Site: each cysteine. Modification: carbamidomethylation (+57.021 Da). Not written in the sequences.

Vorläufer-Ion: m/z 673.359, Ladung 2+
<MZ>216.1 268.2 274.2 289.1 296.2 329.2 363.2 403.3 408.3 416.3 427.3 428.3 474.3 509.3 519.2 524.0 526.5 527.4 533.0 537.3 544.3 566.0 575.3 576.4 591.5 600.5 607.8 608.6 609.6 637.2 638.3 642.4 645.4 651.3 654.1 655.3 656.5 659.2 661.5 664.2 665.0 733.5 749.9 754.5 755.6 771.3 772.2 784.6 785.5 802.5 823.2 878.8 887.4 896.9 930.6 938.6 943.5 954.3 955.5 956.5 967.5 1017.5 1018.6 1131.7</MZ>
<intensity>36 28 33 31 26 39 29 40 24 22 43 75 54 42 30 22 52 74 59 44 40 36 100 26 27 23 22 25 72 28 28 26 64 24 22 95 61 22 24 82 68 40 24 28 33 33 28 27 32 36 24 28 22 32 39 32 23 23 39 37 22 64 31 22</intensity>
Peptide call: TNLSQQVTAEVR - near certain
PTMs: none
Chemical formula: C55H96N18O21
Share of listed intensity explained: 33%
Bond coverage: 8 of 11
Protein match: Chromosome partitioning protein ParA (H641_03083, U1GKU6)
Position in protein: 239-250
Taxon: Cutibacterium granulosum
Assignments: y2 274.2 | y3 403.3 | y4 474.3 | y5 575.3 | y7 802.5 | y8 930.6 | y9 1017.5 | y9^2 509.3 | y10^2 566.0 | b2 216.1 | b3 329.2 | b4 416.3 | b5 544.3 | b7 771.3 | b9 943.5 | b7-NH3 754.5 | parent-H2O^2 664.2 | y5 isotope 576.4 | y9 isotope 1018.6

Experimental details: The origin of the sample is Cutibacterium granulosum DSM 20700. Digestion was done with trypsin. Which instrument and fragmentation? Orbitrap Fusion Lumos and CID. Fragment masses are of low resolution, good to about 0.5 m/z.